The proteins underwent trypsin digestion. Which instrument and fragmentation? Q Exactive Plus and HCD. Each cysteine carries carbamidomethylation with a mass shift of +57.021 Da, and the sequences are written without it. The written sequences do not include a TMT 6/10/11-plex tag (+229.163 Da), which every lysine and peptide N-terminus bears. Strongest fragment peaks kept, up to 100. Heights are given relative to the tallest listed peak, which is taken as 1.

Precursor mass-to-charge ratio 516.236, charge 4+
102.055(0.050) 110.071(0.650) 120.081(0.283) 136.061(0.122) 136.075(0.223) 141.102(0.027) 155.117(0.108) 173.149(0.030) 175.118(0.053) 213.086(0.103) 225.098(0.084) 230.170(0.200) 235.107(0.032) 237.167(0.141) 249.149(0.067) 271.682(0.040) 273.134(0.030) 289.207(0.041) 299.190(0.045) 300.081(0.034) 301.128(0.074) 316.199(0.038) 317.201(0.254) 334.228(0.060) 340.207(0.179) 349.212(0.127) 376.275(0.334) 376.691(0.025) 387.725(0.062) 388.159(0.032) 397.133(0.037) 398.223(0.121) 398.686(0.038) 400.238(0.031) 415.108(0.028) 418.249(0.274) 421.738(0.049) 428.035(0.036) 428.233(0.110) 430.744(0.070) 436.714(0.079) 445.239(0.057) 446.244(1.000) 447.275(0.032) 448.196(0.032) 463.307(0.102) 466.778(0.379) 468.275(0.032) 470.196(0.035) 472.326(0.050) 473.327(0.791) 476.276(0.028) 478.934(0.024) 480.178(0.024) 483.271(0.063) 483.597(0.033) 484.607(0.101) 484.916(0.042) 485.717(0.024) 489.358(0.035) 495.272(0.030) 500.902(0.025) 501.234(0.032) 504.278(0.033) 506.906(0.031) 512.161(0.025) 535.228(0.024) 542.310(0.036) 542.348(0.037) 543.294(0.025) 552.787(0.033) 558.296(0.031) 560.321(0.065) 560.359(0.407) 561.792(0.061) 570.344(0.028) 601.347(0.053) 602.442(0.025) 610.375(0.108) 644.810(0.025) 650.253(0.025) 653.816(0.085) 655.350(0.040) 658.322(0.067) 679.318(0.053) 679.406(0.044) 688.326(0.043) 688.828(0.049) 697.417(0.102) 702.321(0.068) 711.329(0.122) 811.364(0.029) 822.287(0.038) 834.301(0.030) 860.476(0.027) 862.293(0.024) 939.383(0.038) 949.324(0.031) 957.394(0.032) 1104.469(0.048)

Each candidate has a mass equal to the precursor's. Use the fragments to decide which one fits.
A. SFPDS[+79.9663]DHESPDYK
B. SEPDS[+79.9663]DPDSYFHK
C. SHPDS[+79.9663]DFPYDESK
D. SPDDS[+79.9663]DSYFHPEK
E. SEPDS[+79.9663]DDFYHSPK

Select E (SEPDS[+79.9663]DDFYHSPK). Counting the matched b and y ions gives 3 for A, 6 for B, 3 for C, 2 for D and 14 for E.

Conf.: 0.99
Labelled peaks: 376.28 -> y1, 473.33 -> y2, 237.17 -> y2^2, 560.36 -> y3, 697.42 -> y4, 349.21 -> y4^2, 860.48 -> y5, 430.74 -> y5^2, 504.28 -> y6^2, 561.79 -> y7^2, 317.20 -> b1, 446.24 -> b2, 543.29 -> b3, 658.32 -> b4, 542.35 -> y3-H2O, 679.41 -> y4-H2O, 340.21 -> y4-H2O^2, 421.74 -> y5-H2O^2, 495.27 -> y6-H2O^2, 552.79 -> y7-H2O^2, 653.82 -> y9-H3PO4^2, 711.33 -> y10-H3PO4^2, 428.23 -> b2-H2O, 957.39 -> b7-H3PO4, 1104.47 -> b8-H3PO4, 289.21 -> a1, 418.25 -> a2, 213.09 -> internal PD, 225.10 -> internal HS, 273.13 -> internal YH-CO, 301.13 -> internal YH, 388.16 -> internal YHS, 448.20 -> internal FYH, 535.23 -> internal FYHS, 102.06 -> imm E, 110.07 -> imm H, 120.08 -> imm F, 136.08 -> imm Y, 230.17 -> cleaved tag